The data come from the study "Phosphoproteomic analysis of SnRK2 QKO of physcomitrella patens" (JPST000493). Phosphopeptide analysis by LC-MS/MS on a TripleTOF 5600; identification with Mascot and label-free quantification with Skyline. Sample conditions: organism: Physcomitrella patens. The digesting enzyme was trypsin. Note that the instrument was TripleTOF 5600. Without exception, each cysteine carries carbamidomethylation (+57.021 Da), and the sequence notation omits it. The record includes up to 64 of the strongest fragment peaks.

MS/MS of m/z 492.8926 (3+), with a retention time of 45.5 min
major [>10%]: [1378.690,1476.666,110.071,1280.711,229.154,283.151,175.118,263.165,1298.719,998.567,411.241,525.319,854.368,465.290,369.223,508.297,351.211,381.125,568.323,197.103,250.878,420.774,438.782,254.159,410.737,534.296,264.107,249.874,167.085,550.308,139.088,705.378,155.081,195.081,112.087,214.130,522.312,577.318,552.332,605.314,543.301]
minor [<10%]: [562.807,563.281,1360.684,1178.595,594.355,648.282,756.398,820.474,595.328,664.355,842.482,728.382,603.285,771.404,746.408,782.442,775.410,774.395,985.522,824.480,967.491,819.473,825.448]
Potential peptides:
#1 GRS(ph)PLGHS(ph)PPRR (0.99)
Molecular formula: C55H95N23O21P2
Precursor mass error: +0.8 ppm
Share of listed intensity explained: 34%
Bonds covered: 5 of 11
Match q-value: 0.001
Precursor neutral mass: 1475.656 Da
Annotated peaks: [(175.118, "y1"), (525.319, "y4"), (263.165, "y4(2+)"), (214.130, "b2"), (381.125, "b3"), (648.282, "b6"), (411.241, "y3-NH3"), (508.297, "y4-NH3"), (998.567, "y9-H3PO4"), (197.103, "b2-NH3"), (283.151, "b3-H3PO4"), (550.308, "b6-H3PO4"), (854.368, "b8-H3PO4"), (351.211, "internal PPR"), (110.071, "immonium H"), (112.087, "immonium R-NH3")]